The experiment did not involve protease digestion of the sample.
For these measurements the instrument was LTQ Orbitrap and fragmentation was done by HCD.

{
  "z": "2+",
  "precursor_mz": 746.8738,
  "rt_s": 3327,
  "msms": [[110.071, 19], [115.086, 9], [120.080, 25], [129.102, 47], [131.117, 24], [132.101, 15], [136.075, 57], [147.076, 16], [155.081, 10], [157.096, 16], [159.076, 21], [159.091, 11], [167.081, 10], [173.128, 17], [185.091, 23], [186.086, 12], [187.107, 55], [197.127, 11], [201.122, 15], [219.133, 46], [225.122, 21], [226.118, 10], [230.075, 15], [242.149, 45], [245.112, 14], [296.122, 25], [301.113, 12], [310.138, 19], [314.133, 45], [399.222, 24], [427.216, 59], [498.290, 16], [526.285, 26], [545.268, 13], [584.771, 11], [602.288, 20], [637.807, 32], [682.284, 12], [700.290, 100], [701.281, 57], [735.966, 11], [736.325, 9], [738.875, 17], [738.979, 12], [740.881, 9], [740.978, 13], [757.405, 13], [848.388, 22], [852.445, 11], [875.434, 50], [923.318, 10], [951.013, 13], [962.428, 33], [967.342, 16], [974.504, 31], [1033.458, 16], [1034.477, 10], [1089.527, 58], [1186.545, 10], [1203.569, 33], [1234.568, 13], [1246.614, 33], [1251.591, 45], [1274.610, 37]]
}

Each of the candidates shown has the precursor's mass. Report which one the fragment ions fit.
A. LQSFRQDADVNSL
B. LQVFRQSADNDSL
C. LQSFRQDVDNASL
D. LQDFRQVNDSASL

LQSFRQDVDNASL, labeled C.

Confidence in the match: 0.99
Ions assigned: 120.080 = F immonium, 132.101 = y1, 201.122 = y2-18, 219.133 = y2, 225.122 = b2-17, 242.149 = b2, 301.113 = internal DNA, 545.268 = b9^2+, 602.288 = b10^2+, 637.807 = b11^2+, 875.434 = b7, 974.504 = b8, 1089.527 = b9, 1186.545 = b10-17, 1203.569 = b10, 1234.568 = y11-17, 1246.614 = a11, 1251.591 = y11, 1274.610 = b11